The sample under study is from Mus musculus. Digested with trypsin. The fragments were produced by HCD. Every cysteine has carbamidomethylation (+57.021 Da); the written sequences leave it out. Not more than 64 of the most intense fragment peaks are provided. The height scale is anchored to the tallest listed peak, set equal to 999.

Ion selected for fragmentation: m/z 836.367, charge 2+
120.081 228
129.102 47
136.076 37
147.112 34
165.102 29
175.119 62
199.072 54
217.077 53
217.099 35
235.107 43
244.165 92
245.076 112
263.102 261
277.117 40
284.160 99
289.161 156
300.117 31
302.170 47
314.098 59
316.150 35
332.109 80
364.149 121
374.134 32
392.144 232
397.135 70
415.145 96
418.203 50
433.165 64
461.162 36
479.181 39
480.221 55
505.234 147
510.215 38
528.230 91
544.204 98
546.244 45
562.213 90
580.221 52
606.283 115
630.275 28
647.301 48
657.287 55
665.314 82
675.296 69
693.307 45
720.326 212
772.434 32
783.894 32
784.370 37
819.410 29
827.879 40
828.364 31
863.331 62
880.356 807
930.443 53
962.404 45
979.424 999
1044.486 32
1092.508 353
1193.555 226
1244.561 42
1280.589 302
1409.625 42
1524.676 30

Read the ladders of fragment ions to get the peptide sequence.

Taking the precursor at m/z 836.367 with its charge of 2+, we get a neutral mass of 1670.719 Da.

y fragments, read from the C-terminus, starting with one water and one proton (19.018):
y1 175.119: +156.101 = R
y? 289.161: +114.042 = possibly N, or G + G
y? 418.203: +129.042 = E
y? 505.234: +87.031 = S
y? 606.283: +101.049 = T
y? 720.326: +114.043 = N
y? 880.356: +160.030 = C(+57.02)
y? 979.424: +99.068 = V
y? 1092.508: +113.084 = L/I
y? 1193.555: +101.047 = T
y? 1280.589: +87.034 = S
y? 1409.625: +129.036 = E
MH+ exceeds the last y ion by 262.10, corresponding to a gap, perhaps D + F

Series: b; read from: N-terminus; start: a proton (1.007):
b2 263.102: +262.095 = a gap, perhaps D + F, or M + M
b3 392.144: +129.042 = E
b4 479.181: +87.037 = S
b5 580.221: +101.040 = T
b6 693.307: +113.086 = L/I

Putting the steps together: [262.095]ESTLVCNTSE[114.042]R. This is not a full sequence. Any L could be I.

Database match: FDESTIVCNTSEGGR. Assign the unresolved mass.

The gap of 262.095 is FD, calculated 262.095.
The gap of 114.042 is GG, calculated 114.043.
Peptide mass: 1670.721 Da (calculated).

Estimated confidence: 99%
Peak annotations:
Imm-F 120.08
y1+ 175.12
a2+ 235.11
int(DE) 245.08
b2+ 263.10
int(STI-H2O) 284.16
y3+ 289.16
int(STI) 302.17
int(DES-H2O) 314.10
int(DES) 332.11
a3+ 364.15
b3-H2O+ 374.13
b3+ 392.14
y4+ 418.20
b4-H2O+ 461.16
b4+ 479.18
y5+ 505.23
b5-H2O+ 562.21
b5+ 580.22
y6+ 606.28
a6+ 665.31
b6-H2O+ 675.30
b6+ 693.31
y7+ 720.33
y8-NH3+ 863.33
y8+ 880.36
y9-NH3+ 962.40
y9+ 979.42
y10+ 1092.51
y11+ 1193.56
y12+ 1280.59
y13+ 1409.63